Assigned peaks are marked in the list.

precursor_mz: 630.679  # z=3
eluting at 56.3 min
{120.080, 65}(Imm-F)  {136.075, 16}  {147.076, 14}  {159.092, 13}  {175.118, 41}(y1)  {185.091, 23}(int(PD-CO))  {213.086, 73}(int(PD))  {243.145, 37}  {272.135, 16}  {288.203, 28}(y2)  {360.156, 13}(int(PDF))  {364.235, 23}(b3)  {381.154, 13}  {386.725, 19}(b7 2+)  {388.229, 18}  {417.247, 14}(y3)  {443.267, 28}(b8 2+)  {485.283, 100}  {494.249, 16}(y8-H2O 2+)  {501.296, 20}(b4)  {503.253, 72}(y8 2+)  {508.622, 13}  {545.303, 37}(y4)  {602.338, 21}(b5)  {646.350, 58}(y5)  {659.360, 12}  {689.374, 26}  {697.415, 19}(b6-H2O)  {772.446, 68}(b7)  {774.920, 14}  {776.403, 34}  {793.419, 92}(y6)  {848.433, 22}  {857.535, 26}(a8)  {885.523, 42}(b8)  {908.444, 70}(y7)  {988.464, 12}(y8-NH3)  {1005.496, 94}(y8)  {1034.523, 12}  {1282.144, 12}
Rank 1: ILHHTIGLPDFTQELR
Assignment confidence: almost certain
PTMs: none
Formula: C86H136N24O24
Calculated monoisotopic mass: 1889.0159 Da
Cleavages seen: 12 of 15
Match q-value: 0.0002

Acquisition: Source organism: Arabidopsis thaliana. Sample conditions: material: seedlings; time: 1 week old; genotype: wild type; treatment: GFP-Trap pull-down; extract: GFP-Trap immunoprecipitate, on-bead digest. Protein digestion was performed with trypsin. Peptides were fragmented with HCD and the spectra were recorded on Orbitrap Eclipse.